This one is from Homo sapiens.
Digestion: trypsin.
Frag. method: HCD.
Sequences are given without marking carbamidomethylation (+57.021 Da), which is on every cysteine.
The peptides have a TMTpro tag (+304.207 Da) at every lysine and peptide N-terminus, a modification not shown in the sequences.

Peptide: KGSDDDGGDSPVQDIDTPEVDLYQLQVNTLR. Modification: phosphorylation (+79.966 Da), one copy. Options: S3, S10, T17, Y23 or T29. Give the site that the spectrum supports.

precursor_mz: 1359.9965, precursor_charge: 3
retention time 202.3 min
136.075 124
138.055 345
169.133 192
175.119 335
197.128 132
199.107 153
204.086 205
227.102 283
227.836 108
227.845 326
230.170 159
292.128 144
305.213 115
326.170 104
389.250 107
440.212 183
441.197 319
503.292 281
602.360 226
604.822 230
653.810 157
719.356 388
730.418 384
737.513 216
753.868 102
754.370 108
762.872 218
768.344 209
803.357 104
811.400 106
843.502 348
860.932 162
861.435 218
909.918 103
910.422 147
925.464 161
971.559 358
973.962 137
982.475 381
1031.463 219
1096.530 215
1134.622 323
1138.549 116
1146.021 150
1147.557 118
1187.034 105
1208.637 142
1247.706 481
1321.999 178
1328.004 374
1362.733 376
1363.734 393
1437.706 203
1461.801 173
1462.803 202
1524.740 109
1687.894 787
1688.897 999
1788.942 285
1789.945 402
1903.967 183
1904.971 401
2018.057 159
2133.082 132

A fit to b6++ at 653.810 and b9++ at 768.344 is obtained with S3 and not with S10. S3 accounts for b9++ at 768.344, b14++ at 1031.463 and y15 at 1788.942, which T17 cannot do. The assignment to S3 agrees with y10 at 1247.706, y11 at 1362.733 and y14 at 1687.894, while the assignment to Y23 does not. The modification sits at S3, so the peptide is KGS(+79.97)DDDGGDSPVQDIDTPEVDLYQLQVNTLR.

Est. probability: 99%
Peak assignments: 136.075 -> imm Y | 169.133 -> internal PV-CO | 175.119 -> y1 | 197.128 -> internal PV | 199.107 -> internal TP | 227.102 -> internal PE | 292.128 -> internal YQ | 305.213 -> whole tag | 326.170 -> internal PEV | 389.250 -> y3 | 440.212 -> internal PVQD | 441.197 -> internal PEVD | 503.292 -> y4 | 602.360 -> y5 | 604.822 -> b6-H3PO4++ | 653.810 -> b6++ | 719.356 -> b9-H3PO4++ | 730.418 -> y6 | 737.513 -> b1 | 762.872 -> b10-H3PO4++ | 768.344 -> b9++ | 811.400 -> b11-H3PO4++ | 843.502 -> y7 | 860.932 -> b12-H3PO4++ | 861.435 -> b12-H3PO4++ isotope | 909.918 -> b12++ | 910.422 -> b12++ isotope | 971.559 -> y8 | 982.475 -> b14-H3PO4++ | 1031.463 -> b14++ | 1096.530 -> b16-H3PO4++ | 1134.622 -> y9 | 1187.034 -> b17-H2O++ | 1208.637 -> b6-H3PO4 | 1247.706 -> y10 | 1362.733 -> y11 | 1363.734 -> y11 isotope | 1437.706 -> b9-H3PO4 | 1461.801 -> y12 | 1462.803 -> y12 isotope | 1524.740 -> b10-H3PO4 | 1687.894 -> y14 | 1688.897 -> y14 isotope | 1788.942 -> y15 | 1789.945 -> y15 isotope | 1903.967 -> y16 | 1904.971 -> y16 isotope